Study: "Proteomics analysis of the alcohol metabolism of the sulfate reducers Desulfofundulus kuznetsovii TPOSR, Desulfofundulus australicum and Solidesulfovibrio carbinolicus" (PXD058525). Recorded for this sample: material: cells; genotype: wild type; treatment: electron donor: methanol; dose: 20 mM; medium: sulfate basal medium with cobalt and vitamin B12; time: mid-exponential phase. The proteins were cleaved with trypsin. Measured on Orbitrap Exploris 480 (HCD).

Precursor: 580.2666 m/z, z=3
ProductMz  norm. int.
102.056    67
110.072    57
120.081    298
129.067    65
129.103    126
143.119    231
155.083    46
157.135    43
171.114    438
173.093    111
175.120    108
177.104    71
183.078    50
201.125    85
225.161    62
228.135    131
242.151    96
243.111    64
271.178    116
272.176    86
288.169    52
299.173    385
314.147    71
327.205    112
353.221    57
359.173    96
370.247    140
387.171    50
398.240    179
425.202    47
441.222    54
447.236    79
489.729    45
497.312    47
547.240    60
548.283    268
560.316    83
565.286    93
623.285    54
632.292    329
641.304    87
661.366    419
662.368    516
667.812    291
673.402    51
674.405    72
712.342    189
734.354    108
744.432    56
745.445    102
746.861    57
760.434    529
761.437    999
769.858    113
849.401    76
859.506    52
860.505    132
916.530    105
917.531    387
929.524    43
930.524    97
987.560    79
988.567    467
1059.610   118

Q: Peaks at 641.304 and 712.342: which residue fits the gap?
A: The gap equals 71.038 and corresponds to alanine (A), which has a residue mass of 71.037.

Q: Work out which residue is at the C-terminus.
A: R (arginine).

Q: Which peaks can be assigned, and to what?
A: {"175.120": "y1+", "441.222": "y3+", "641.304": "y5+", "712.342": "y6+", "849.401": "y7+", "425.202": "y7++", "489.729": "y8++", "547.240": "y9++", "632.292": "y11++", "667.812": "y12++", "769.858": "y14++", "183.078": "b2-H2O+", "387.171": "b4-H2O+", "102.056": "a1+", "173.093": "a2+", "110.072": "H immonium", "120.081": "F immonium"}

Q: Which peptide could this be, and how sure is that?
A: EAGFAGLDEHAAEHER
Chance of being right: 99%
Close rivals: n/a
Apparently also in the isolation window: VAAGVVITNASR [z=2] - b2+ 171.114, b3+ 242.151, b4+ 299.173, b5+ 398.240, y4+ 447.236, b6+ 497.312, y5+ 548.283, y6+ 661.366, y7+ 760.434, y8+ 859.506, y9+ 916.530, y10+ 987.560